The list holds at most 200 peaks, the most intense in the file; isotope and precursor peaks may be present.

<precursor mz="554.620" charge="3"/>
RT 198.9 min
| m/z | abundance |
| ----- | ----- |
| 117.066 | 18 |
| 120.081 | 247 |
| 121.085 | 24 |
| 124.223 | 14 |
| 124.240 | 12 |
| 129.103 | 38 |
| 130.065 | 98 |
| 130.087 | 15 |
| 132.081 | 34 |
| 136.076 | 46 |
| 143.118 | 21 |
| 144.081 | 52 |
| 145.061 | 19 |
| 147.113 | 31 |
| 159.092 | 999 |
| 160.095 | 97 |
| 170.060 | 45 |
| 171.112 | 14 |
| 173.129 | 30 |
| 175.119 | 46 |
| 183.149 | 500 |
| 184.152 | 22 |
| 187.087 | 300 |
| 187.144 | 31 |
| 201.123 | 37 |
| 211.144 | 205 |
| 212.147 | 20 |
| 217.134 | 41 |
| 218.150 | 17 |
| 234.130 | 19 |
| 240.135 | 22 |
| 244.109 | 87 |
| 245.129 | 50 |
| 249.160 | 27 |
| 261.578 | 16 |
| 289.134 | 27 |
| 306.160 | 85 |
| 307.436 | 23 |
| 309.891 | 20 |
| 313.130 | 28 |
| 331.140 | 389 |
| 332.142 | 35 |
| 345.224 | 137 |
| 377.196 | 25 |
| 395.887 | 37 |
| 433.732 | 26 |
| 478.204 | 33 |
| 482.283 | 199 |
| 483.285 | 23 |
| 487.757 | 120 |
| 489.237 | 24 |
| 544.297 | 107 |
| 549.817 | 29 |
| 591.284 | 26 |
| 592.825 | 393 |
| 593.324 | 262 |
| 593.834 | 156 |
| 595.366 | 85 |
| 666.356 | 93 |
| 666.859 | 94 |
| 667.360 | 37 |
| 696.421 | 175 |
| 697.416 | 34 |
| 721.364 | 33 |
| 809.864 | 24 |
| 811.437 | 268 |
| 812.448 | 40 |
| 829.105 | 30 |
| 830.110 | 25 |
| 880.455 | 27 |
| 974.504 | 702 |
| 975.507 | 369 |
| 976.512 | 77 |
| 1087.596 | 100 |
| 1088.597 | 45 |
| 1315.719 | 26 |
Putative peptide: SGWFPIYDTIHGIR
Est. probability: 99%
Elemental formula: C79H112N20O20
Explained intensity: 80%
Cleavages seen: 11 of 13
Protein match: C2 domain-containing protein 5 (C2CD5, Q86YS7)
Position in protein: 106-119
Stretches of unproven order: S1-G2, G12-I13
Fragment matches: a2 at 117.07, imm F at 120.08, imm F M+1 at 121.09, imm Y at 136.08, int. GI-CO at 143.12, b2 at 145.06, imm W at 159.09, imm W M+1 at 160.10, int. GI at 171.11, y1 at 175.12, int. PI-CO at 183.15, int. PI-CO M+1 at 184.15, int. PI at 211.14, int. PI M+1 at 212.15, int. FP-CO at 217.13, int. GW at 244.11, int. FP at 245.13, b3-H2O at 313.13, b3 at 331.14, b3 M+1 at 332.14, y3 at 345.22, b4 at 478.20, y4 at 482.28, y4 M+1 at 483.29, y8(2+) at 487.76, int. PIYD at 489.24, y9(2+) at 544.30, y10(2+) at 592.83, y10(2+) M+1 at 593.32, y5 at 595.37, y11(2+) at 666.36, y11(2+) M+1 at 666.86, y11(2+) M+2 at 667.36, y6 at 696.42, y7 at 811.44, y8 at 974.50, y8 M+1 at 975.51, y8 M+2 at 976.51, y9 at 1087.60, y9 M+1 at 1088.60

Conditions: Organism(s): Homo sapiens. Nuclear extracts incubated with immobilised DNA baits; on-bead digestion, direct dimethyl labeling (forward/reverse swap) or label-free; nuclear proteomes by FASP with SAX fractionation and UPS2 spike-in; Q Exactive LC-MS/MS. Note that fragmentation was by HCD.